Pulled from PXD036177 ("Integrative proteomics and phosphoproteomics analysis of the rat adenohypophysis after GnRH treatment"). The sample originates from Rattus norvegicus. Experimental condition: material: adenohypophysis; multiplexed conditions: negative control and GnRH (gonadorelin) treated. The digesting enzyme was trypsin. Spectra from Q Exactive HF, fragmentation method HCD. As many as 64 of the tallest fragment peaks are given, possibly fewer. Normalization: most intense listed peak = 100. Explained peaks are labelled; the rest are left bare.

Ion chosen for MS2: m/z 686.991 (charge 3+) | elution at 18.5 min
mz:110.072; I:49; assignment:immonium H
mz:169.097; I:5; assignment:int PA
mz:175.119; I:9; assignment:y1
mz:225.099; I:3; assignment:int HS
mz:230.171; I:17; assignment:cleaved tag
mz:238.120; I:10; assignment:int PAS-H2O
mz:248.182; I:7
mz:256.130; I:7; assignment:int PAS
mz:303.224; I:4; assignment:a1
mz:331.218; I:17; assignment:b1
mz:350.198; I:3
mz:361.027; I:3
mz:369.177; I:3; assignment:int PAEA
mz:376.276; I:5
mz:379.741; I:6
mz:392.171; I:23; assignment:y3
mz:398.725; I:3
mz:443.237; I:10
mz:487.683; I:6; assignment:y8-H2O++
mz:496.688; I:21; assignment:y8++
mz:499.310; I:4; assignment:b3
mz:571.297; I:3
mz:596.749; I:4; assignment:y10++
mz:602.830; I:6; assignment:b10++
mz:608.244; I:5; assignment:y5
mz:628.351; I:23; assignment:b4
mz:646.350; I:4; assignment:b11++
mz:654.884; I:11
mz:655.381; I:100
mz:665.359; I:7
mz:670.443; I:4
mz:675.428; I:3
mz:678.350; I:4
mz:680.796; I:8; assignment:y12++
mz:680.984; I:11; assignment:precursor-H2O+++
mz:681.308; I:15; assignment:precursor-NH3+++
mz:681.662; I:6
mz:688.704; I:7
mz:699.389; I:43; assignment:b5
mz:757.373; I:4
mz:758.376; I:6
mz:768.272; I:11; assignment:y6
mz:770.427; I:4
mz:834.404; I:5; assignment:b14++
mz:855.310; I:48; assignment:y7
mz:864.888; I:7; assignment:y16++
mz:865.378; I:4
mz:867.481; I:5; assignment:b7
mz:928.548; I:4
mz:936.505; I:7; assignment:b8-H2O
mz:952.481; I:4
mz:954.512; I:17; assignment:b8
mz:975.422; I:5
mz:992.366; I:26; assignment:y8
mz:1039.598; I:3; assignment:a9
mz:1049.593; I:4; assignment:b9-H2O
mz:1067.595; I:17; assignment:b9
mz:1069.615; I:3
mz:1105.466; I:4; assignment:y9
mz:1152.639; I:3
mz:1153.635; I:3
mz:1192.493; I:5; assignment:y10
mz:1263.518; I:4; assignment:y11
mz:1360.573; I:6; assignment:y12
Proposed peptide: [TMT6plex]-TPAEAPASLHSC[Carbamidomethyl]TDC[Carbamidomethyl]GR, 0.99
Modifications: a TMT 6/10/11-plex tag on the N-terminus, carbamidomethylation on C12 and carbamidomethylation on C15
Elemental formula: C80[13C]4H136N25[15N]O30S2
Explained intensity: 68%
Cleavages seen: 13 of 16
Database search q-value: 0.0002
Organism: Rattus norvegicus
Neutral mass: 2057.951 Da